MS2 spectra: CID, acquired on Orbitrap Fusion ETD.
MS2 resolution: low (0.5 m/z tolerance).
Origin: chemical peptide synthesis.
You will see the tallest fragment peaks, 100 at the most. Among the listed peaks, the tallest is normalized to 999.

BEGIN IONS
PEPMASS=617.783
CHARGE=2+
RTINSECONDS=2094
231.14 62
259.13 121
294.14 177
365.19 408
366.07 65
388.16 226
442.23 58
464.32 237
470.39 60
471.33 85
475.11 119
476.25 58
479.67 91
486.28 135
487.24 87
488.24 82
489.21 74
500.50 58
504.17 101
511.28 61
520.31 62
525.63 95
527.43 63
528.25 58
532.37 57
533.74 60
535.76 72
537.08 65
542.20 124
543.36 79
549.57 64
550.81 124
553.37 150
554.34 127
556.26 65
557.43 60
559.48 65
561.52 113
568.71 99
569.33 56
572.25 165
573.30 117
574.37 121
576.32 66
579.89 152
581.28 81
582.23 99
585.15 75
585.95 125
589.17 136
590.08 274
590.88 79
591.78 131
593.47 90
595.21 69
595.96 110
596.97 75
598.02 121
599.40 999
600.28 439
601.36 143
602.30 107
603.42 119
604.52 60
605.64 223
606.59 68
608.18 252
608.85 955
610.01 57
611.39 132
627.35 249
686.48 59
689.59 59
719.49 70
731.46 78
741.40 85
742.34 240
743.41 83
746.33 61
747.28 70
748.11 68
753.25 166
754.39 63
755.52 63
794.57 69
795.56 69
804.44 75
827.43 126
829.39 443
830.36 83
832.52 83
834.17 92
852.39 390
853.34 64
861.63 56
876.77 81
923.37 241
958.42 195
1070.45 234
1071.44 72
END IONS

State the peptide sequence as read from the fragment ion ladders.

Since the precursor at m/z 617.783 has charge 2+, its neutral mass is 1233.551 Da.

The y ions, taken from the C-terminus, build up from water plus a proton (19.018):
y2 294.14: +275.12 = a gap that may be C(+57.02) + D, or F + K/Q, or K/Q + M(+15.99) (this step gives no order)
y3 365.19: +71.05 = A
y4 464.32: +99.13 = V
y5 627.35: +163.03 = Y
y6 742.34: +114.99 = D
y7 829.39: +87.05 = S
y8 958.42: +129.03 = E
Remaining mass between the last y ion and MH+: 276.14 = a gap that may be E + F, or E + M(+15.99), or L/I + Y (this step gives no order)

The steps fix <gap 276.14>ESDYVA<gap 275.12>, where a mass stands for residues that they leave open.

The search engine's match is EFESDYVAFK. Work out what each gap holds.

The gap of 276.14 is EF, calculated 276.111.
The gap of 275.12 is FK, calculated 275.163.
The whole peptide comes to 1233.555 Da, against 1233.551 measured.

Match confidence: confident
Explained peaks:
  294.14 y(2) +FK
  365.19 y(3) +A
  464.32 y(4) +V
  627.35 y(5) +Y
  742.34 y(6) +D
  829.39 y(7) +S
  958.42 y(8) +E
  479.67 y(8)^2
  553.37 y(9)^2 +F
  608.18 b(5)
  259.13 b(2)-H2O
  388.16 b(3)-H2O
  475.11 b(4)-H2O
  753.25 b(6)-H2O
  852.39 b(7)-H2O
  923.37 b(8)-H2O
  1070.45 b(9)-H2O
  608.85 precursor-H2O^2
  366.07 y(3) 13C
  743.41 y(6) 13C
  754.39 b(6)-H2O 13C
  830.36 y(7) 13C
  853.34 b(7)-H2O 13C
  1071.44 b(9)-H2O 13C